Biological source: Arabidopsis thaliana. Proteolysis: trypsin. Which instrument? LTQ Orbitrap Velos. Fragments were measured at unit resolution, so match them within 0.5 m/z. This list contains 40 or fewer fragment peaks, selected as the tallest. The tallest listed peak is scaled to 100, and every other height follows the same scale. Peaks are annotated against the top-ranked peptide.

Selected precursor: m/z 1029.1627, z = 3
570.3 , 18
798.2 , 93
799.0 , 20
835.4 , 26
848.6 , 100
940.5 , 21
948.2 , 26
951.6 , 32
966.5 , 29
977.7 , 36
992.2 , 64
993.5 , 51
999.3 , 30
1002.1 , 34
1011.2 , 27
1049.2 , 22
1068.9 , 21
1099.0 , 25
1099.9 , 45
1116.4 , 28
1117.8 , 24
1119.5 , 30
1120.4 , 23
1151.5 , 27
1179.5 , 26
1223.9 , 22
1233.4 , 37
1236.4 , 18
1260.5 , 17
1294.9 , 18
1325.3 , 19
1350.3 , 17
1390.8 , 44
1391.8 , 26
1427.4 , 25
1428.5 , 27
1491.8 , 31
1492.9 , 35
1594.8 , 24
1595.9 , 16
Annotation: 848.6 -> y15 2+ or b8 | 798.2 -> y14 2+ | 1390.8 -> b13 | 1233.4 -> y22 2+ or b23 2+ | 1492.9 -> b14 13C | 951.6 -> b18-H2O 2+ | 1491.8 -> b14 | 1119.5 -> y20 2+ | 835.4 -> y7 | 1391.8 -> b13 13C | 1594.8 -> y14 | 1068.9 -> b20 2+ | 1260.5 -> b12-NH3 | 1595.9 -> y14 13C
Peptide call: SGFQSNNLWVGSLTPETTESDLTELFGR (uncertain)
Observed mass: 3084.466 Da